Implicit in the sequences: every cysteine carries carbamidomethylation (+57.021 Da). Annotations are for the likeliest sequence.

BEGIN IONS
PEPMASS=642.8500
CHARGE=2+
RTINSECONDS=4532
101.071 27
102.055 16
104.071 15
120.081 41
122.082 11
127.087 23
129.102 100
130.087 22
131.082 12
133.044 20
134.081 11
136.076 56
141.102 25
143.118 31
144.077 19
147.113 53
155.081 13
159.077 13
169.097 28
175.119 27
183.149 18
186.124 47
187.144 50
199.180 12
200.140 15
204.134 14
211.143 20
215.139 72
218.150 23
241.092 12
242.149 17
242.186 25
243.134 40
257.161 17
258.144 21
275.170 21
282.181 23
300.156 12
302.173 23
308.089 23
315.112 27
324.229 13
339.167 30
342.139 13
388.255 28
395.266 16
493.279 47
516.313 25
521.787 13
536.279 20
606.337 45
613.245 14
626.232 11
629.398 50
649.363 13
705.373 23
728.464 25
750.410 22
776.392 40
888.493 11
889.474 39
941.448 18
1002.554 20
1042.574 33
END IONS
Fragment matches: 101.071 -> imm Q, 102.055 -> imm E, 129.102 -> y1-H2O, 130.087 -> y1-NH3, 133.044 -> imm C(cam), 147.113 -> y1, 215.139 -> a2, 243.134 -> b2, 257.161 -> y2-H2O, 258.144 -> y2-NH3, 275.170 -> y2, 300.156 -> b3, 315.112 -> internal-GPC, 388.255 -> y3, 493.279 -> y8^2, 516.313 -> y4, 521.787 -> y9^2, 629.398 -> y5, 728.464 -> y6, 888.493 -> y7, 1042.574 -> y9
Candidate: LEGPCVLQIQK (99%)
PTMs: only the fixed ones
Chemical formula: C56H97N15O17S
Matched intensity: 41%
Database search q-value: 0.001
Species: Homo sapiens
Residues the ladder does not order: L1-E2

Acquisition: Sampled organism(s): Homo sapiens. Conditions of this sample: material: CD4+ T helper cells (TH0 culture); treatment: UV crosslinking; extract: oligo-dT RNA interactome capture eluate, RNase treated. Protease: trypsin. Which instrument and fragmentation? Q Exactive HF and HCD.